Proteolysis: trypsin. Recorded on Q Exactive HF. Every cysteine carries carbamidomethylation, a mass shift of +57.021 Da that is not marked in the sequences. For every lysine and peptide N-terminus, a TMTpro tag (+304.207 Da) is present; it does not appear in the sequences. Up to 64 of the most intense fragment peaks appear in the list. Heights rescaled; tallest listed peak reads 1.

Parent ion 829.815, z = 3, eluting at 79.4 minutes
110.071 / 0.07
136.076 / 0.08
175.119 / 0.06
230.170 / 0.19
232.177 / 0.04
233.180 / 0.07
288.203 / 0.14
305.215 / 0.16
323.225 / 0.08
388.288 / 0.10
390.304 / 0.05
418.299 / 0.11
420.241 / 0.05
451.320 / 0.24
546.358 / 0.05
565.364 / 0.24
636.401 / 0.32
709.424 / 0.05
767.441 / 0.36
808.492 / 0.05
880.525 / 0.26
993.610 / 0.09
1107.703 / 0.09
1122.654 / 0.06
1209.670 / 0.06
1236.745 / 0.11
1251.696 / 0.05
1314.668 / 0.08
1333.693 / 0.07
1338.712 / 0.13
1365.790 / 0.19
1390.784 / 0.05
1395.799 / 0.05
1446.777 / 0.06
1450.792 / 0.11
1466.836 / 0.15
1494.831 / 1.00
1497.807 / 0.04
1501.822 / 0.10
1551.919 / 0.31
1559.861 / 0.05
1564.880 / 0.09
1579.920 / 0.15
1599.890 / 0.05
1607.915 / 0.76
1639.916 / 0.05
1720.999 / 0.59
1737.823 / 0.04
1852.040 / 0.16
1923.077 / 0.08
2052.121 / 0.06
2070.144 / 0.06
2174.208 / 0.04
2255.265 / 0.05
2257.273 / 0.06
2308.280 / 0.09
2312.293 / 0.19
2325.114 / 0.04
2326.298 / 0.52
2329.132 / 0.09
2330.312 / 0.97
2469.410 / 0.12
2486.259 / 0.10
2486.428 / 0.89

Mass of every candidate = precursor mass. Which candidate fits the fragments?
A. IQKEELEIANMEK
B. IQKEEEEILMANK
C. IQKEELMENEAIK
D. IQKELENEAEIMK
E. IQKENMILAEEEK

Answer B: IQKEEEEILMANK. Matched b and y ions: 7 for A, 19 for B, 7 for C, 5 for D and 5 for E.

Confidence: almost certain, 99%
Peak identities: 451.320 [y1 +K], 565.364 [y2 +N], 636.401 [y3 +A], 767.441 [y4 +M], 880.525 [y5 +L], 993.610 [y6 +I], 1122.654 [y7 +E], 1251.696 [y8 +E], 2070.144 [y12], 418.299 [b1 +I], 546.358 [b2 +Q], 1107.703 [b4 +KE], 1236.745 [b5 +E], 1365.790 [b6 +E], 1494.831 [b7 +E], 1607.915 [b8 +I], 1720.999 [b9 +L], 1852.040 [b10 +M], 1923.077 [b11 +A], 2052.121 [y12-H2O], 390.304 [a1], 1466.836 [a7], 1579.920 [a8], 305.215 [whole tag]